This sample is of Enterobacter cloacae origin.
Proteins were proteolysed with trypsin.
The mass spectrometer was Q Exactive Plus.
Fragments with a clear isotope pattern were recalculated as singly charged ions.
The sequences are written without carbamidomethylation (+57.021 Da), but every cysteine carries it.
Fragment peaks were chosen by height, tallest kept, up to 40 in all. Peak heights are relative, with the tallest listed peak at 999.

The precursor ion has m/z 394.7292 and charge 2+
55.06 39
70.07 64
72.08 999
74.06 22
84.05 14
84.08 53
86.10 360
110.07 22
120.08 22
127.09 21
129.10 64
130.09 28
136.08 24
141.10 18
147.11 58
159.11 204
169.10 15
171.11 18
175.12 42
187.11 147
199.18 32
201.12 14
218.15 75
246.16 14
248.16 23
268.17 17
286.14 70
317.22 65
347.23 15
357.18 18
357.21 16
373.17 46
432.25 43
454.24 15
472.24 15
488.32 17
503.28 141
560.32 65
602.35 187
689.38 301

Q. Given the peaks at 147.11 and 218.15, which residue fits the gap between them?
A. The distance between the peaks is 71.04, which fits the residue mass of alanine (A), 71.04.

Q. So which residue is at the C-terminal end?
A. K, lysine.

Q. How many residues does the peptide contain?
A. A total of 8 residues.

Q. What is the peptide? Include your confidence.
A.
1. VSVADVAK (almost certain)

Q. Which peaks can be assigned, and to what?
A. y1 147.11; y2 218.15; y3 317.22; y4 432.25; y5 503.28; y6 602.35; y7 689.38; b2 187.11; b4 357.21; b5 472.24; y1-H2O 129.10; y1-NH3 130.09; y2-NH3 201.12; b2-H2O 169.10; b3-H2O 268.17; a2 159.11; internal VA 171.11; internal VAD 286.14; internal ADVA 357.18; internal SVAD 373.17; imm V 72.08; imm K-NH3 84.08

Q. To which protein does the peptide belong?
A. PTS system glucose-specific EIICB component (TUM16652_06300, A0ABD0BKH8), residues 427 to 434 (shared; other genes: 8).